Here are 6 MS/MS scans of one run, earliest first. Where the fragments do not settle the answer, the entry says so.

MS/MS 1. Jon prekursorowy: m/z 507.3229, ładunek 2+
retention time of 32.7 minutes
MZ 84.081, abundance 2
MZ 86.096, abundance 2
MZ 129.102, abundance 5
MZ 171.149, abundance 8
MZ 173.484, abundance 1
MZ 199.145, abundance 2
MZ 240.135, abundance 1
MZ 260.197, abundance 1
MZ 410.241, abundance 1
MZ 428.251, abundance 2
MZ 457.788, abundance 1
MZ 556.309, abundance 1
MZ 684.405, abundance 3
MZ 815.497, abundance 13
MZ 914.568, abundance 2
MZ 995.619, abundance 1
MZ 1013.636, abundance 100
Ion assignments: 260.197 y(2)+, 815.497 y(7)+, 914.568 y(8)+, 457.788 y(8)++, 199.145 b(2)+, 171.149 a(2)+, 1013.636 precursor+, 84.081 K-NH3 immonium, 86.096 L/I immonium
Peptide call: VVGEKIQKI
Posterior probability: 75%
Other contenders: VVNQLLSKI - 10%
The evidence is split between these peptides.

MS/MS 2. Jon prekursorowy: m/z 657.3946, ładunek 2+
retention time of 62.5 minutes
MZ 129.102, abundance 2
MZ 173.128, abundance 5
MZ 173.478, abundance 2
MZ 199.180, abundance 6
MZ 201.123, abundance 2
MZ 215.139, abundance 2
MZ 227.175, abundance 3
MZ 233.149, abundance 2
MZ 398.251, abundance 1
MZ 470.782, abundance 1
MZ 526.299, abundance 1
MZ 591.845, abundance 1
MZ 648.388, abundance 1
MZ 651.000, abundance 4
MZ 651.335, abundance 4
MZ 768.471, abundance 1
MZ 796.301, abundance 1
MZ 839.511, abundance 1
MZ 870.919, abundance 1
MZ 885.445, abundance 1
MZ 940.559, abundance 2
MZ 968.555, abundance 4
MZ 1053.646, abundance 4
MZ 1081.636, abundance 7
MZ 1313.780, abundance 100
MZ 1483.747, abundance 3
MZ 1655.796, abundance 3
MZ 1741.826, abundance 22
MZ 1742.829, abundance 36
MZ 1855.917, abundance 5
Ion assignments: 233.149 y(2)+, 398.251 b(3)+, 768.471 b(6)+, 839.511 b(7)+, 968.555 b(8)+, 1081.636 b(9)+, 591.845 b(10)++, 215.139 y(2)-H2O+, 940.559 a(8)+, 1053.646 a(9)+, 648.388 precursor-H2O++, 1313.780 precursor+
Peptide call: RIQKELAEITL
Posterior probability: 90%
Modified residues: none | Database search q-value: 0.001 | Residues whose order the peaks leave open: R1-Q3, K4-L6

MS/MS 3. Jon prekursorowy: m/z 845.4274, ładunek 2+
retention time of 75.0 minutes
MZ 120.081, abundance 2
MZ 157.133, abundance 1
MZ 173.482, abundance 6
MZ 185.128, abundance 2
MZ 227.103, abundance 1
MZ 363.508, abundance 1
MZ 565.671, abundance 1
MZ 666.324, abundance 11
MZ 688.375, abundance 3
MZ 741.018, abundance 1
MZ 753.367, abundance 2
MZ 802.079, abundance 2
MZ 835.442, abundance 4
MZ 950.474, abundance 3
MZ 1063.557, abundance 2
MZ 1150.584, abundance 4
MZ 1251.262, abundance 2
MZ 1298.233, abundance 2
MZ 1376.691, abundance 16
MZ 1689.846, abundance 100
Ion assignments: 688.375 y(7)+, 835.442 y(8)+, 950.474 y(9)+, 1063.557 y(10)+, 1150.584 y(11)+, 1376.691 y(13)+, 753.367 y(14)++, 185.128 b(2)+, 157.133 a(2)+, 1689.846 precursor+, 120.081 F immonium
Peptide call: ALEPESLDFSGAGQRL
Posterior probability: 90%
Modified residues: none | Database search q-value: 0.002 | From protein: Neuropeptide W (NPW, Q8N729) | Residues: 124-139 | Protein's organism: Homo sapiens | Residues whose order the peaks leave open: A1-L2, P4-E5, S10-L16

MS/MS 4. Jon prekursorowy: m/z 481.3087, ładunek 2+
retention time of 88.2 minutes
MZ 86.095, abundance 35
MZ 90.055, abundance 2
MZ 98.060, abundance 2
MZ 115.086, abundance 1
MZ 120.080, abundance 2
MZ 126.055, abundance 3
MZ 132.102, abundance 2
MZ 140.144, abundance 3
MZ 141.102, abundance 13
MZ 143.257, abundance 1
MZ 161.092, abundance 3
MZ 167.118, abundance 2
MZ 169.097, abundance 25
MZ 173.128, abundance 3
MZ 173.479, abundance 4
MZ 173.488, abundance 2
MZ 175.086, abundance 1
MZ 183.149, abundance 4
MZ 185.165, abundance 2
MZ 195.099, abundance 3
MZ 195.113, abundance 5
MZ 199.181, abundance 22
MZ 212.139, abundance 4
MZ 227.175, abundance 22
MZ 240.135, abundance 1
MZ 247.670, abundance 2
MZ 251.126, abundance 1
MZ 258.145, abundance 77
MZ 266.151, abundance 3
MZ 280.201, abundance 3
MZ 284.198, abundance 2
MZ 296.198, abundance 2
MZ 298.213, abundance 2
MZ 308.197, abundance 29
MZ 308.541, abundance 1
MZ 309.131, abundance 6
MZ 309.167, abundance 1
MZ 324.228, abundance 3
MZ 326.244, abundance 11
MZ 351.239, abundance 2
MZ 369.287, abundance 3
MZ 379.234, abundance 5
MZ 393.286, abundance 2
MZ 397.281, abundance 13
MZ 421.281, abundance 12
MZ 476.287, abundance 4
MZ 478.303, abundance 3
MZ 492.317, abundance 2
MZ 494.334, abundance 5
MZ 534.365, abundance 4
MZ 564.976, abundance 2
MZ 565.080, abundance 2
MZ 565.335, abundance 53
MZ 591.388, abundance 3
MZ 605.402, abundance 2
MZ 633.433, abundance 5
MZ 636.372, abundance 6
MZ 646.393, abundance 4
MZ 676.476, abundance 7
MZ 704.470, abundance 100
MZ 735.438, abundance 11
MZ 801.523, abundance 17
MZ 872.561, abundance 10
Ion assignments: 90.055 y(1)+, 161.092 y(2)+, 258.145 y(3)+, 565.335 y(6)+, 636.372 y(7)+, 735.438 y(8)+, 227.175 b(2)+, 326.244 b(3)+, 397.281 b(4)+, 494.334 b(5)+, 591.388 b(6)+, 704.470 b(7)+, 801.523 b(8)+, 872.561 b(9)+, 240.135 y(3)-H2O+, 199.181 a(2)+, 369.287 a(4)+, 676.476 a(7)+, 141.102 int(AP-CO), 167.118 int(PP-CO), 169.097 int(AP), 195.113 int(PP), 266.151 int(APP), 284.198 int(LVA), 308.197 int(PPL), 379.234 int(APPL), 476.287 int(PPLPA), 86.095 L/I immonium
Peptide call: LLVAPPLPAA
Posterior probability: 99%
Modified residues: none | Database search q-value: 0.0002 | From protein: BOS complex subunit NCLN (NCLN, Q969V3) | Residues: 31-40 | Protein's organism: Homo sapiens | Residues whose order the peaks leave open: none

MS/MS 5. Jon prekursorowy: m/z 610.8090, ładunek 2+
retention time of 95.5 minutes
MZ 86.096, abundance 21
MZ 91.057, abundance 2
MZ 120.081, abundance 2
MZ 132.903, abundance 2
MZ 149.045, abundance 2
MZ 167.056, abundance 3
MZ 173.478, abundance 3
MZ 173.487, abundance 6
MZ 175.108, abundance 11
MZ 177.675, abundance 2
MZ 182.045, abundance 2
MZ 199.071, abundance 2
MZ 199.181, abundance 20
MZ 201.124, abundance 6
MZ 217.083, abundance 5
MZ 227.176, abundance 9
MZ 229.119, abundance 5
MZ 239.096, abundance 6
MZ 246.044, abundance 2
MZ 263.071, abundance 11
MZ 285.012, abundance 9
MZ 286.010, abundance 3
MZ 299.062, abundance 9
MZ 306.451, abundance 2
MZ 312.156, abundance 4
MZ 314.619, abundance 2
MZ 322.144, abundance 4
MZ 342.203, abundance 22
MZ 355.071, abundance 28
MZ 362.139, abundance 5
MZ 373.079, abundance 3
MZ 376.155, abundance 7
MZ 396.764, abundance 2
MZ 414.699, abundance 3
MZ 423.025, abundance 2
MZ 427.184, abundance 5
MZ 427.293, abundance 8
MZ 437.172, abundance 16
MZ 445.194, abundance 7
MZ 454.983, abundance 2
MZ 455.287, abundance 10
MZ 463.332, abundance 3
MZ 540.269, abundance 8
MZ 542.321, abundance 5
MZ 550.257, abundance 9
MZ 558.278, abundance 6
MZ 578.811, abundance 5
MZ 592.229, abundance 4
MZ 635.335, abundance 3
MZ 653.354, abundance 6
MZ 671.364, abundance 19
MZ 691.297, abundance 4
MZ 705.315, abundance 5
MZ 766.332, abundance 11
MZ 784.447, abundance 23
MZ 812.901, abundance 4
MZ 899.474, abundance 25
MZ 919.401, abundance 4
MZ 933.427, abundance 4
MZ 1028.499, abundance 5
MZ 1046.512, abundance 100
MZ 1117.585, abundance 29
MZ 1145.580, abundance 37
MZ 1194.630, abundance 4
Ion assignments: 175.108 y(2)+, 322.144 y(3)+, 437.172 y(4)+, 550.257 y(5)+, 766.332 y(7)+, 227.176 b(2)+, 342.203 b(3)+, 455.287 b(4)+, 542.321 b(5)+, 671.364 b(6)+, 784.447 b(7)+, 899.474 b(8)+, 1046.512 b(9)+, 1145.580 b(10)+, 653.354 b(6)-H2O+, 1028.499 b(9)-H2O+, 199.181 a(2)+, 427.293 a(4)+, 1117.585 a(10)+, 578.811 precursor-CH4SO++, 199.071 int(SE-H2O), 201.124 int(IS), 217.083 int(SE), 229.119 int(LD), 263.071 int(DM(ox)), 362.139 int(DM(ox)V), 376.155 int(LDM(ox)), 445.194 int(DISE), 86.096 L/I immonium
Peptide call: LLDISELDM(ox)VG
Posterior probability: 99%
Modified residues: oxidation on M9 | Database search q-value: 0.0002 | From protein: Negative elongation factor A (NELFA, Q9H3P2) | Residues: 256-266 | Protein's organism: Homo sapiens | Residues whose order the peaks leave open: none

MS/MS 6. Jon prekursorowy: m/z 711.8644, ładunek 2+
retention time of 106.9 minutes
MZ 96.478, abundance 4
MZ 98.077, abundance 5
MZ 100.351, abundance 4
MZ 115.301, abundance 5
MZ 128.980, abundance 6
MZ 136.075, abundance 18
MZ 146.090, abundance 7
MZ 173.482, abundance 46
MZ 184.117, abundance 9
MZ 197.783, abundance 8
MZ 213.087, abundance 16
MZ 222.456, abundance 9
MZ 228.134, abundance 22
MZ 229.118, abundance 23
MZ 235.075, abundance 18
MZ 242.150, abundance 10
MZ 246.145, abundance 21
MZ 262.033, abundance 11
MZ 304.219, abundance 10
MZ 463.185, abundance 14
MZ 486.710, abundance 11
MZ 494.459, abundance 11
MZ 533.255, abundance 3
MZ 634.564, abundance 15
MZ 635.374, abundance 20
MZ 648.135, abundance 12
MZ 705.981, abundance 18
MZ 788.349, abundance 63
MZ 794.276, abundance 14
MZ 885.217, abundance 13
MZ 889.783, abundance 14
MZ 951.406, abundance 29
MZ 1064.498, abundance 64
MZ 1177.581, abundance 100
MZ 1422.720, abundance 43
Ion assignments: 246.145 y(2)+, 635.374 y(5)+, 235.075 b(2)+, 463.185 b(4)+, 788.349 b(7)+, 951.406 b(8)+, 1064.498 b(9)+, 1177.581 b(10)+, 228.134 y(2)-H2O+, 229.118 y(2)-NH3+, 1422.720 precursor+, 213.087 int(DP), 242.150 int(LQ), 136.075 Y immonium
Peptide call: SM(ox)IDPDIYLLQV
Posterior probability: 99%
Modified residues: oxidation on M2 | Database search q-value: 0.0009 | From protein: E3 ubiquitin-protein ligase UBR3 (UBR3, Q6ZT12) | Residues: 707-718 | Protein's organism: Homo sapiens | Residues whose order the peaks leave open: S1-M2, I3-D4, P5-I7, Q11-V12

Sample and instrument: The sample was taken from Homo sapiens. Recorded for this sample: run type: fraction series; strain: SK-N-MC expressing HLA-A*02:01; material: cells; health: Ewing sarcoma; treatment: untreated; extract: HLA class I peptides (bb7.2 immunoprecipitation); fraction: 4. Data were acquired on peptides that had not been treated with a protease. The instrument was Orbitrap Fusion.